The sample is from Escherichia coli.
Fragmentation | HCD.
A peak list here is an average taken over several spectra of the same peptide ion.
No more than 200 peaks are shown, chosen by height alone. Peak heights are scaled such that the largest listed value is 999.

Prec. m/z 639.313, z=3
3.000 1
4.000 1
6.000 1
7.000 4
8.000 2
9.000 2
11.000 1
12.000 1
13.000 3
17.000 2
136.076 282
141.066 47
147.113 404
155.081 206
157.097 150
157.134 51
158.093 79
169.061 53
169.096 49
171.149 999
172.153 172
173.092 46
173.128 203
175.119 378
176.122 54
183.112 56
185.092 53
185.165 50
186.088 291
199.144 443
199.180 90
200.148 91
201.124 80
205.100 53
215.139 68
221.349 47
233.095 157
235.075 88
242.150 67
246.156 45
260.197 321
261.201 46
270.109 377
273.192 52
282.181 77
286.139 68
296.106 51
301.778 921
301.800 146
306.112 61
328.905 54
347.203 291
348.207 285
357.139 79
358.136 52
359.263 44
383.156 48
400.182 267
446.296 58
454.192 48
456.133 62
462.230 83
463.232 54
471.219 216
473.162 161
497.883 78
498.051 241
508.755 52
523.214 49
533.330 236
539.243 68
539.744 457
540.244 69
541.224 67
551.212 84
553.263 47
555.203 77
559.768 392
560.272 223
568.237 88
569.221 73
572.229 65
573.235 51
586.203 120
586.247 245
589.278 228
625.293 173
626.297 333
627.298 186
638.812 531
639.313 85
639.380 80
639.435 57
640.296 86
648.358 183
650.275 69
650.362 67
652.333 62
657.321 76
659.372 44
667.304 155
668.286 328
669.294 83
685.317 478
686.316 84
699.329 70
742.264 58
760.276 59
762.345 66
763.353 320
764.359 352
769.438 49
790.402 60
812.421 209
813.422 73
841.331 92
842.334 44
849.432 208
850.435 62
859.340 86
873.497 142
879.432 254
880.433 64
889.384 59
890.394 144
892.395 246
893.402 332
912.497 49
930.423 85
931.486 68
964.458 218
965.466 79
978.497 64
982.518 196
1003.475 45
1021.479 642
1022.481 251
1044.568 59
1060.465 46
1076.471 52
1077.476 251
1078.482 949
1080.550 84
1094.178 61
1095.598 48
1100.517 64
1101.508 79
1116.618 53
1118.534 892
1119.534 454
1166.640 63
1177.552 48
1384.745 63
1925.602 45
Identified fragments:
m/z 147.11: y1
m/z 215.14: y4-NH3++
m/z 260.20: y2
m/z 261.20: y2 13C
m/z 270.11: internal-PGD
m/z 286.14: b3
m/z 357.14: internal-PGDS
m/z 358.14: internal-GDNA
m/z 359.26: y3
m/z 383.16: b4-NH3
m/z 400.18: b4
m/z 446.30: y4
m/z 454.19: b5-NH3
m/z 471.22: b5
m/z 533.33: y5
m/z 559.77: y11++
m/z 560.27: y11++ 13C
m/z 568.24: b6-H2O
m/z 569.22: b6-NH3
m/z 586.20: internal-PGDSND
m/z 586.25: b6
m/z 639.31: parent+++
m/z 648.36: y6
m/z 657.32: a7
m/z 667.30: b7-H2O
m/z 668.29: b7-NH3
m/z 669.29: b7-NH3 13C
m/z 685.32: b7
m/z 686.32: b7 13C
m/z 849.43: y8
m/z 850.44: y8 13C
m/z 893.40: y18-NH3++
m/z 964.46: y9
m/z 965.47: y9 13C
m/z 1003.48: y10-H2O
m/z 1021.48: y10
m/z 1022.48: y10 13C
m/z 1100.52: y11-H2O
m/z 1101.51: y11-NH3
m/z 1118.53: y11
m/z 1119.53: y11 13C
Candidate peptides: {"LGDNADVIPGDSNDSSVLK": "99%"}
Modified residues: none
Formula: C79H130N22O33
Backbone bonds with an ion: 15 of 18
Protein match: Voltage-gated potassium channel Kch (kch, P31069)
Protein's organism: Escherichia coli